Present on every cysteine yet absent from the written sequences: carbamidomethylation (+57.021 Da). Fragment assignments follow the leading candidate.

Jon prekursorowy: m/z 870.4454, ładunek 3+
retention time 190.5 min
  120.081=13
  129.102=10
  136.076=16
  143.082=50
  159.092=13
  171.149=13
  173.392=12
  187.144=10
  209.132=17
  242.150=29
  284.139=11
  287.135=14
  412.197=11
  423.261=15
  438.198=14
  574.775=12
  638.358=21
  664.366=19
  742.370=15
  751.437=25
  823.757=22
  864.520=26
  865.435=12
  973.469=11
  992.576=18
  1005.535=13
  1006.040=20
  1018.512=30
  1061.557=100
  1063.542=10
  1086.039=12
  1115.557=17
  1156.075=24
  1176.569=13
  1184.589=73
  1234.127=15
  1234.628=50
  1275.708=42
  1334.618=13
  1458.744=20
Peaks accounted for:
mz,ion
423.261,y3 +YLK
751.437,y6 +SLQ
864.520,y7 +I
992.576,y8 +Q
1275.708,y10 +PW
638.358,y10(2+)
1005.535,y16(2+)
1156.075,y19(2+) +GED
1184.589,y20(2+) +G
1234.127,y21(2+) +V
143.082,b1 +(carb)-V
242.150,b2 +V
574.775,b11(2+)
1334.618,b12 +W
973.469,b17(2+)
129.102,y1-18
284.139,internal WP
412.197,internal PWQ
136.076,immonium Y
159.092,immonium W
1006.040,y16(2+) 13C
Ranked matches:
1) (carb)-VVGGEDARPHSWPWQISLQYLK [moderate, 80%]
Observed mass: 2608.314 Da

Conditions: The sample: organism: human gut microbiota; material: fecal microbes (stool). Peptides were produced with trypsin as the protease. Acquisition: HCD on Orbitrap Fusion.